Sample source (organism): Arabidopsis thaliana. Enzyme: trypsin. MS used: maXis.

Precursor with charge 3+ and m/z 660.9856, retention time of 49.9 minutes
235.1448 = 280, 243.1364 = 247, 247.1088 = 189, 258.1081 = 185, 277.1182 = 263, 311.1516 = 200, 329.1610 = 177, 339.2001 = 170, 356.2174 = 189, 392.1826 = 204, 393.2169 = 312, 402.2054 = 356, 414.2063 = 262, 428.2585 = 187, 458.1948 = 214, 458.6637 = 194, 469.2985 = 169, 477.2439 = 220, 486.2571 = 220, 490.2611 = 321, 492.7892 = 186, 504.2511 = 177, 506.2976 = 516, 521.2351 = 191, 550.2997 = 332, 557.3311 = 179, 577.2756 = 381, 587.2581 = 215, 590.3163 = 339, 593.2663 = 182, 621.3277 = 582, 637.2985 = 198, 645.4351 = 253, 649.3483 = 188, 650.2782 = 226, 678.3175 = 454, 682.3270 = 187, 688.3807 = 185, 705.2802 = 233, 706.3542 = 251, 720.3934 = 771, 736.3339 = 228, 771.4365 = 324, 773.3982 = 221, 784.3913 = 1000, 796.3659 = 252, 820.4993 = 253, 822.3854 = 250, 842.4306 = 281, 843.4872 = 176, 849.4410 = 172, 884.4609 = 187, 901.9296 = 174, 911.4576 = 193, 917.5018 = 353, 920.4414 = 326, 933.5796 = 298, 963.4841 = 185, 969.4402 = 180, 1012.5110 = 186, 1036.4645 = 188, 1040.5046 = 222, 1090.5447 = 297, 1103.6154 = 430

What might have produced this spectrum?
1. YVWQTYQEVYDIVM(+15.99)K	0.99

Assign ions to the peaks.
a(2) = 235.1448; y(2)-NH3 = 277.1182; internal EVY = 392.1826; y(3) = 393.2169; y(4) = 506.2976; internal QTYQ = 521.2351; y(5)-CH4SO = 557.3311; b(4) = 577.2756; y(5) = 621.3277; b(5) = 678.3175; y(6)-CH4SO = 720.3934; y(6) = 784.3913; b(7) = 969.4402; y(8) = 1012.5110

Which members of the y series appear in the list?
y3, y4, y5, y6 and y8.

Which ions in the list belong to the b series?
b4, b5 and b7.

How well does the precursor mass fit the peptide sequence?
That is an error of +0.5 ppm, since the calculated m/z is 660.9852.